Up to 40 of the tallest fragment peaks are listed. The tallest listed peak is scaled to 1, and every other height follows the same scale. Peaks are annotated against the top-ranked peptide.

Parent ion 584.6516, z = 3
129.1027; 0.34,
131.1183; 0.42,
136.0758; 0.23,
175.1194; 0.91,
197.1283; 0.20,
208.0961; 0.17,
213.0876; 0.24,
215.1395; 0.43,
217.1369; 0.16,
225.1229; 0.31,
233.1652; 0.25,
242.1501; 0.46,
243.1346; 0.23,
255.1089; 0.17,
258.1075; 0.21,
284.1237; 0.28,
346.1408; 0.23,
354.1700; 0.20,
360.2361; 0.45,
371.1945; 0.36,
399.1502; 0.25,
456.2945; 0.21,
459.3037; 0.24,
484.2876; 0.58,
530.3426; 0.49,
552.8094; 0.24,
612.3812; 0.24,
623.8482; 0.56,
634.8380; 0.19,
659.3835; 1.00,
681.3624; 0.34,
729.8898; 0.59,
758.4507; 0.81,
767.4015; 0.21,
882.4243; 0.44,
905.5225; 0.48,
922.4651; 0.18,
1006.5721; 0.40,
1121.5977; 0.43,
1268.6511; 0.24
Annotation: 659.3835 y6, 175.1194 y1, 758.4507 y7, 530.3426 y5, 905.5225 y8, 242.1501 b2, 360.2361 y3, 215.1395 internal EL-CO, 1121.5977 y10, 1006.5721 y9, 371.1945 b3, 225.1229 b2-NH3, 459.3037 y4, 1268.6511 y11, 243.1346 internal EL, 258.1075 internal QE, 354.1700 b3-NH3, 634.8380 y11^2
ID: IQELFDTFVEAVGKR
Conf.: confident
Modifications: none | Calculated mass: 1750.9254 Da | Explained intensity: 55% | Bonds covered: 12 of 14 | Measured neutral mass: 1750.933 Da

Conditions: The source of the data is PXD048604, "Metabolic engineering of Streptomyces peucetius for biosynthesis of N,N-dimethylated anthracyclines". Organism: Streptomyces peucetius subsp. caesius. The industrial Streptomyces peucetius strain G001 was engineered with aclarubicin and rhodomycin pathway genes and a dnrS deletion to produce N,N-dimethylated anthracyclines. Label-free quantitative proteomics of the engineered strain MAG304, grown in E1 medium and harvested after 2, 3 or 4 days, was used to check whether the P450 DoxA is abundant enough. Digestion: trypsin. MS2 spectra: HCD, acquired on Q Exactive HF.